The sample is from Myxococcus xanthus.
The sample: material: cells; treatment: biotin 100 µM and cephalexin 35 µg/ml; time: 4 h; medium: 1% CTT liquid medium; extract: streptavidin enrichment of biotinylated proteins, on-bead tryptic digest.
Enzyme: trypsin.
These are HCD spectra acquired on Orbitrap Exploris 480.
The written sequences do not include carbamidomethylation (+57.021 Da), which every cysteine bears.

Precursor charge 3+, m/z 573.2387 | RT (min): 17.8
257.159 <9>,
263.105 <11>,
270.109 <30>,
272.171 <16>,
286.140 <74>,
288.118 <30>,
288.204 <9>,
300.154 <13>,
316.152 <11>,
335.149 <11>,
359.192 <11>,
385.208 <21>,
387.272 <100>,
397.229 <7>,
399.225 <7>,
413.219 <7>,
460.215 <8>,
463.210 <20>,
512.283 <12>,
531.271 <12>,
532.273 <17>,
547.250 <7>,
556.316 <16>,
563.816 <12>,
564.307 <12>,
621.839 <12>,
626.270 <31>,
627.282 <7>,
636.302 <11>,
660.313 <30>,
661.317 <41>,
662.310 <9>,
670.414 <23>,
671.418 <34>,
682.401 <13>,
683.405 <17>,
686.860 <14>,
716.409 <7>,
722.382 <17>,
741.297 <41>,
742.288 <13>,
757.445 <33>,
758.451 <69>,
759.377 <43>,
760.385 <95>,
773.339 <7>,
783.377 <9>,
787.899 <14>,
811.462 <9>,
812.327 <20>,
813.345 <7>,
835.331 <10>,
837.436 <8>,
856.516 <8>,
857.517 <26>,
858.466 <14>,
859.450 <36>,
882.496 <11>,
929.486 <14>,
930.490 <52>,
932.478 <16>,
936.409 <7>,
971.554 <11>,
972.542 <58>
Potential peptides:
- MMLEAGSDAADYQCR [90%]
PTMs: only the fixed ones; Monoisotopic mass: 1716.6906 Da; Precursor mass error: +2.1 ppm; Matched intensity: 10%; Precursor neutral mass: 1716.694 Da
Peak assignments:
y2 335.15
y3 463.21
y4 626.27
y5 741.30
y6 812.33
b8 835.33
Likely also present: DVAVVEQMPR (2+, m/z 572.30): y2 272.17, b3 286.14, b4 385.21, y4 531.27, y5 660.31, y6 759.38, y8 929.49